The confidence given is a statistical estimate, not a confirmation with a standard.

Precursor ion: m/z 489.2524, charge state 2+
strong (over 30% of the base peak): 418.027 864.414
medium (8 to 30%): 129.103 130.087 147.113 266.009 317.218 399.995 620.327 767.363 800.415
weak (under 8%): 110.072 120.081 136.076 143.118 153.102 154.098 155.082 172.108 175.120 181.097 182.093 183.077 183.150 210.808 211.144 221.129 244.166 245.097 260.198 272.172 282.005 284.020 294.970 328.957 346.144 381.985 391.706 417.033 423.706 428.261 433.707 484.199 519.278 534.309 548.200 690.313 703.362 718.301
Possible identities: {"IPM(+15.99)TSDGLK": "very high"}
Modified residues: oxidation on M3
Calculated monoisotopic mass: 976.4899 Da
Error: +0.3 ppm
Backbone bonds with an ion: 7 of 8
Source protein: Transaldolase (tal, P19669)
Position in protein: 85-93
Protein's organism: Bacillus subtilis
Residues whose order the peaks leave open: S5-D6
Peak identities:
147.113: y_1
260.198: y_2
317.218: y_3
519.278: y_5
620.327: y_6
767.363: y_7
864.414: y_8
211.144: b_2
718.301: b_7
129.103: y_1-H2O
130.087: y_1-NH3
703.362: y_7-CH4SO
800.415: y_8-CH4SO
423.706: y_8-H2O++
183.150: a_2
690.313: a_7
346.144: PM(+15.99)T internal
548.200: PM(+15.99)TSD internal

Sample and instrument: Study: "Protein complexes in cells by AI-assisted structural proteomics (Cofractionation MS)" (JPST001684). The sample material stems from Bacillus subtilis subsp. subtilis str. 168. Sample conditions: strain: 168. Digestion protease: trypsin. Measured on Q Exactive.